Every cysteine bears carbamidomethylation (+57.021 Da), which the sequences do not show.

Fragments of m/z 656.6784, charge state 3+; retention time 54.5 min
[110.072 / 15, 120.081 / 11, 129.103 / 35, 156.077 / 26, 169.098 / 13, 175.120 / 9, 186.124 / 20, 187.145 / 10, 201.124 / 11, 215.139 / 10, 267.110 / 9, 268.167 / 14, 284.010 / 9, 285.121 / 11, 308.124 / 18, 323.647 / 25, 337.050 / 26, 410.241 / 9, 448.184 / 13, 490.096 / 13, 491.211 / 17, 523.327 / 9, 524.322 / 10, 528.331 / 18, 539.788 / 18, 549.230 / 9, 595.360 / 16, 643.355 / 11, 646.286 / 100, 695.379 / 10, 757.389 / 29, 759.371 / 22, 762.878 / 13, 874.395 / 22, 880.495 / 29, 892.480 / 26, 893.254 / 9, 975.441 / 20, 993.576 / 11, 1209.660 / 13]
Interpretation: GKPAVAALGDLTDLPTYEH
Estimated confidence: 0.99
Modified residues: none; Chemical formula: C88H138N22O29; Share of listed intensity explained: 61%; Taxon: Homo sapiens
Labelled peaks: H immonium (110.072); y1 (156.077); b2-NH3 (169.098); b2 (186.124); int(LT-CO) (187.145); int(LT) (215.139); y2-H2O (267.110); int(PAV) (268.167); y2 (285.121); y5 2+ (323.647); int(PAVAA) (410.241); y3 (448.184); int(PAVAAL) (523.327); b6 (524.322); y4 (549.230); b7 (595.360); y5 (646.286); y6 (759.371); y7 (874.395); b10 (880.495); y8 (975.441); b11 (993.576); b13 (1209.660)

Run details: The sample material stems from Homo sapiens. How were the ions fragmented? By HCD.